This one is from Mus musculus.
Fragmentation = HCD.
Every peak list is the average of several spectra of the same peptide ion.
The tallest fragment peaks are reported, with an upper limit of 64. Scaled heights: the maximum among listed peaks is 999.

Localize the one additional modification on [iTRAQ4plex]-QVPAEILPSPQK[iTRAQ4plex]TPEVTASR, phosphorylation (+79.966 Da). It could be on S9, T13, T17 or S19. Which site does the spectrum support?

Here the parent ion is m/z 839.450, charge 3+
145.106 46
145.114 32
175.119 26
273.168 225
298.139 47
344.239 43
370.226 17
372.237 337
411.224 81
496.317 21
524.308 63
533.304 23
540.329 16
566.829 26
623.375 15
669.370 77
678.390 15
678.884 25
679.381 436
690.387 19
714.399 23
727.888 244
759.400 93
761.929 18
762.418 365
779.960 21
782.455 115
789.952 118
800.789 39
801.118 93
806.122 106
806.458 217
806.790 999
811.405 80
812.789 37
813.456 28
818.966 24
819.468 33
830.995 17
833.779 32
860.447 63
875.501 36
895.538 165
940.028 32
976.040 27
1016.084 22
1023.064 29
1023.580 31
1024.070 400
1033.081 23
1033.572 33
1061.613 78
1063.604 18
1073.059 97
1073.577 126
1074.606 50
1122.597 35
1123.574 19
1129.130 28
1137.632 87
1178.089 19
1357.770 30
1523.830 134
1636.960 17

It is S9, and not T13, that fits y(11)(2+) at 679.381, y(8) at 860.447 and y(11) at 1357.770. The site that agrees with y(11)(2+) at 679.381, y(7) at 759.400 and y(8) at 860.447 is S9 and not T17. y(11)(2+) at 679.381, y(7) at 759.400 and y(8) at 860.447 will fit S9 but will not fit S19. It sits on S9: [iTRAQ4plex]-QVPAEILPS[Phospho]PQK[iTRAQ4plex]TPEVTASR.

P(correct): 0.99
Peaks accounted for: 175.119 [y(1)] | 533.304 [y(5)] | 759.400 [y(7)] | 860.447 [y(8)] | 566.829 [y(9)(2+)] | 1357.770 [y(11)] | 679.381 [y(11)(2+)] | 811.405 [y(13)(2+)] | 1073.059 [y(18)(2+)] | 1122.597 [y(19)(2+)] | 273.168 [b(1)] | 372.237 [b(2)] | 540.329 [b(4)] | 669.370 [b(5)] | 782.455 [b(6)] | 895.538 [b(7)] | 1523.830 [y(13)-H3PO4] | 762.418 [y(13)-H3PO4(2+)] | 818.966 [y(14)-H3PO4(2+)] | 875.501 [y(15)-H3PO4(2+)] | 940.028 [y(16)-H3PO4(2+)] | 1024.070 [y(18)-H3PO4(2+)] | 1061.613 [b(9)-H3PO4] | 779.960 [b(12)-H3PO4(2+)] | 344.239 [a(2)] | 806.790 [parent-H3PO4(3+)] | 833.779 [parent-NH3(3+)] | 298.139 [int PAE] | 411.224 [int PAEI] | 524.308 [int PAEIL] | 145.106 [whole tag] | 819.468 [y(14)-H3PO4(2+) isotope] | 1073.577 [y(18)(2+) isotope]